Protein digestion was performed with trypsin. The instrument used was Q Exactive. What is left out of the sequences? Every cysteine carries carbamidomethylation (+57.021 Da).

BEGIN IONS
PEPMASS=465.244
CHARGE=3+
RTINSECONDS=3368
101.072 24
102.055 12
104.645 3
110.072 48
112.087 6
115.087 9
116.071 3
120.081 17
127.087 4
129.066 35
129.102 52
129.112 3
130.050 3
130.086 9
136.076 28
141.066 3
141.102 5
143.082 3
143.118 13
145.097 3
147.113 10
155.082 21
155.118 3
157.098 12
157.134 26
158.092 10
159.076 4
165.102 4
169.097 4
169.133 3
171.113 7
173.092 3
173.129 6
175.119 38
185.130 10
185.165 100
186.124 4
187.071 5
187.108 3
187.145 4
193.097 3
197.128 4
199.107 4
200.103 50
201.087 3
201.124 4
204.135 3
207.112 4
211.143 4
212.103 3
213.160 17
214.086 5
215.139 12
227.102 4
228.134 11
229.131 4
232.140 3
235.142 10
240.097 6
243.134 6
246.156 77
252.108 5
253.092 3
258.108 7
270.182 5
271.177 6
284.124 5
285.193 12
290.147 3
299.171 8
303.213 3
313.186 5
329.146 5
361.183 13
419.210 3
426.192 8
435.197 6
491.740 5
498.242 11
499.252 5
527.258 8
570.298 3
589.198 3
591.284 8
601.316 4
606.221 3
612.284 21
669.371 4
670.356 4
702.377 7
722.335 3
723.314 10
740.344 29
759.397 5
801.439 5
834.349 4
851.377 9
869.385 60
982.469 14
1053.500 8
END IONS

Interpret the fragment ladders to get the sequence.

Neutral precursor mass: 1392.710 Da, from m/z 465.244 at charge 3+.

y ladder from the C-terminus, baseline water + proton = 19.018:
y1 175.119: +156.101 = R
y2 246.156: +71.037 = A
y3 361.183: +115.027 = D
y4 498.242: +137.059 = H
y5 612.284: +114.042 = N
y6 740.344: +128.060 = Q
y7 869.385: +129.041 = E
y8 982.469: +113.084 = L/I
y9 1053.500: +71.031 = A
Mass difference, last y ion to MH+: 340.22 = residues not identified by this step

Beginning at a proton (1.007), read the b ions from the N-terminus:
b2 213.160: +212.153 = a gap (could be L/I + V, in either order)
b3 270.182: +57.022 = G

The complement of y 1053.500 lies 71.04 from b 270.182: A

That gives <gap 212.153>GAALEQNHDAR; these steps do not settle the rest. Any L could be I.

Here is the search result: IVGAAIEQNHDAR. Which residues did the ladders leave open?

212.153: IV, 212.152 by calculation
Peptide mass: 1392.711 Da (calculated).

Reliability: 99%
Peak labels: a2 (185.165); y2 (246.156); y7 (869.385); int VG-28 (129.102); int GAA (200.103); immonium H (110.072); y1 (175.119); int GA (129.066); y6 (740.344); int AI-28 (157.134); immonium Q (101.072); y5 (612.284); b2 (213.160); y8 (982.469); y3 (361.183); int VG (157.098); immonium E (102.055); int IE-28 (215.139); int VGA (228.134); y4 (498.242); int AI (185.130); y1-17 (158.092); y6-17 (723.314); y7-18 (851.377); int AA-28 (115.087); y9 (1053.500); y7-18(2+) (426.192); y11(2+) (591.284); y9(2+) (527.258); int VGAA (299.171); int EQ (258.108); int IE (243.134); immonium R-17 (112.087); y7(2+) (435.197); int EQ-18 (240.097); int GAAI (313.186); y8(2+) (491.740); int DA (187.071); int NH (252.108); b3 (270.182); y2-17 (229.131); int DA-28 (159.076); y6-18 (722.335); int AA (143.082); immonium R (129.112); int HD (253.092)